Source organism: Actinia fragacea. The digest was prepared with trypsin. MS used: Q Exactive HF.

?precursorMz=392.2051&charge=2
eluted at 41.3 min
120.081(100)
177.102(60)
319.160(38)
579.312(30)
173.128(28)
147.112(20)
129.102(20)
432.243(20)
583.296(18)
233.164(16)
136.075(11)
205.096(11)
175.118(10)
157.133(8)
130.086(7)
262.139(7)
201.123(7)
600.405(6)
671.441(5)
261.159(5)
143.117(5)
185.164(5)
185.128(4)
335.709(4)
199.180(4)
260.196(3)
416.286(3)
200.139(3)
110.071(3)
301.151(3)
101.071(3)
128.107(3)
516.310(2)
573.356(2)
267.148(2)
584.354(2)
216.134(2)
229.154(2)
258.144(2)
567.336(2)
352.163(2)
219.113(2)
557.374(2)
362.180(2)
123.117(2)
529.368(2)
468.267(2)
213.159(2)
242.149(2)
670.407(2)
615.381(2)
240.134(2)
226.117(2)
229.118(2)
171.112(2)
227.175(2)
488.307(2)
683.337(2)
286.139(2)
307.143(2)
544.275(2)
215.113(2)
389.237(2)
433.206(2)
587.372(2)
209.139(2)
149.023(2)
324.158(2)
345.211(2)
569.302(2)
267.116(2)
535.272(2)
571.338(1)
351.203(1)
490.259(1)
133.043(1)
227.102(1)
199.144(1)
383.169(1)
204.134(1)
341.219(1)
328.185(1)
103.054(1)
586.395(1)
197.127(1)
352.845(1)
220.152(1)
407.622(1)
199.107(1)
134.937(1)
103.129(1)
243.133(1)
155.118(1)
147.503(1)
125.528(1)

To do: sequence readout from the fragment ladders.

The precursor at m/z 392.2051 with charge 2+ has a neutral mass of 782.396 Da.

Stepping through the y ions from the C-terminus, beginning from water plus a proton (19.018):
y1 147.112: +128.094 = K
y2 262.139: +115.027 = D
y3 319.160: +57.021 = G
y4 432.243: +113.083 = L/I
y5 579.312: +147.069 = F
Step from the final y ion to the whole peptide (MH+): 204.09 = possibly F + G (order not shown)

b ions, from the N-terminus, starting at a proton (1.007):
b2 205.096: +204.089 = possibly F + G (order not shown)
b3 352.163: +147.067 = F

Reading, N- to C-terminus: [gap 204.089]FLGDK (unresolved stretches are given as masses). Mass does not tell L from I, so L stands for either.

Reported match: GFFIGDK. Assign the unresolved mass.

Gap 204.089 -> GF (204.090)
Whole peptide: calculated 782.396 Da, measured 782.396.

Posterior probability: 98%
Identified fragments:
m/z 120.081: immonium F
m/z 129.102: y1-H2O
m/z 130.086: y1-NH3
m/z 143.117: int(IG-CO)
m/z 147.112: y1
m/z 171.112: int(IG)
m/z 177.102: a2
m/z 205.096: b2
m/z 233.164: int(FI-CO)
m/z 261.159: int(FI)
m/z 262.139: y2
m/z 286.139: int(IGD)
m/z 301.151: y3-H2O
m/z 319.160: y3
m/z 352.163: b3
m/z 432.243: y4
m/z 433.206: int(FIGD)
m/z 579.312: y5